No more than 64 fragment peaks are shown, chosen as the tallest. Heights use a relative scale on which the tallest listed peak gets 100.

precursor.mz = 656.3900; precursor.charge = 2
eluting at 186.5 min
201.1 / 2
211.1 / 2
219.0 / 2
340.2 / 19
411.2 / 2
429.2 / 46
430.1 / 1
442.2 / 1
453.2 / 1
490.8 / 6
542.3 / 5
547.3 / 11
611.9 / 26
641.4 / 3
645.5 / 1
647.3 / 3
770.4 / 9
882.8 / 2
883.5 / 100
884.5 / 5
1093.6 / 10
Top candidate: (+229.16)-VVNVELPIEA (0.99)
Mods: a TMT 6/10/11-plex tag on the N-terminus
Calculated mass: 1310.7649 Da
Backbone bonds with an ion: 3 of 9
Organism: Homo sapiens
Specificity: one end was not made by the enzyme
Order not shown by the fragments: V1-V4, E5-L6, P7-I8, E9-A10
Annotation: 201.1 is y2-H2O, 219.0 is y2, 411.2 is y4-H2O, 429.2 is y4, 430.1 is y4 M+1, 641.4 is b4, 647.3 is precursor-H2O(2+), 770.4 is y7 or b5, 883.5 is b6, 1093.6 is b8

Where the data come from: Material from Homo sapiens was analysed. The sample: run type: fraction series; strain: Jurkat; material: cells; health: T-cell acute lymphoblastic leukemia cell line; time: 4 hours; tmt channels: vehicle (DMSO) x3, ALV1 1 µM, ALV2 1 µM; fraction: 6. Proteins were subjected to digestion with trypsin. The fragmentation method was CID, and the measurements were made on Orbitrap Fusion Lumos. Low-resolution MS/MS; allow 0.5 m/z on fragment masses.